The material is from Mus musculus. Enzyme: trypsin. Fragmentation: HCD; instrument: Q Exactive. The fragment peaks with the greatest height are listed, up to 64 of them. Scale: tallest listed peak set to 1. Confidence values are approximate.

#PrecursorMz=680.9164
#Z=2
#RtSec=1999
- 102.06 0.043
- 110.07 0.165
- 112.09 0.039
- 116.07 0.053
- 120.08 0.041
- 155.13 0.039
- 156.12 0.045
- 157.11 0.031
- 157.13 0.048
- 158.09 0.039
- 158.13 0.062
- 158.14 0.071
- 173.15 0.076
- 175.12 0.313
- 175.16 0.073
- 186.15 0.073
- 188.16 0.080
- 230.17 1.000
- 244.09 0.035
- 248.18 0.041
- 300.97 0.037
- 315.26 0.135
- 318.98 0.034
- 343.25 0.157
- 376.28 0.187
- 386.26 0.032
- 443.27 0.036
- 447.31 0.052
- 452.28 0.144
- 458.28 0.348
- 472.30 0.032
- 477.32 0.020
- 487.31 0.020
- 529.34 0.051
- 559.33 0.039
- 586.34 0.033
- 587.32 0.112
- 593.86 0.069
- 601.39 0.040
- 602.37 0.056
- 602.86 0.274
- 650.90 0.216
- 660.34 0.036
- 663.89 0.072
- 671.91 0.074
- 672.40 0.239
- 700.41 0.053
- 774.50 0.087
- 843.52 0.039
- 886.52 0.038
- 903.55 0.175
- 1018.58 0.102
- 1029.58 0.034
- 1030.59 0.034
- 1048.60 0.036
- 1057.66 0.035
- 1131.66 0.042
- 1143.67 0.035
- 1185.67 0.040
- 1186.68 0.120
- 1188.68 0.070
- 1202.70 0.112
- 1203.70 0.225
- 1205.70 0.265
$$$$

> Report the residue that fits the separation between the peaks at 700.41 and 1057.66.
A difference of 357.25 is observed; it matches lysine (K) with a TMT 6/10/11-plex tag, residue mass 357.26.

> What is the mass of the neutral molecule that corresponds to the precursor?
(m/z − 1.00728) × 2 = 1359.818 Da.

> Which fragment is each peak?
y1	175.12
y4	774.50
y5	903.55
y5^2	452.28
y6	1018.58
b1	343.25
b2	458.28
b3	587.32
b4	700.41
b5	1057.66
b5^2	529.34
b6^2	593.86
y1-18	157.11
y1-17	158.09
y5-17	886.52
y5-18^2	443.27
a1	315.26
a3	559.33
prec-18^2	671.91
prec-17^2	672.40
Imm-E	102.06
Imm-R-17	112.09
cleaved tag	230.17

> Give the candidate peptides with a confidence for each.
(+229.16)-LDELK(+229.16)ER [98%]

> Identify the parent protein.
26S proteasome non-ATPase regulatory subunit 10 (Psmd10, Q9Z2X2), residues 19 to 25.

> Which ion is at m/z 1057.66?
m/z 1057.66 is assigned as b5, that is, the first 5 residues (LDELK), charge 1+.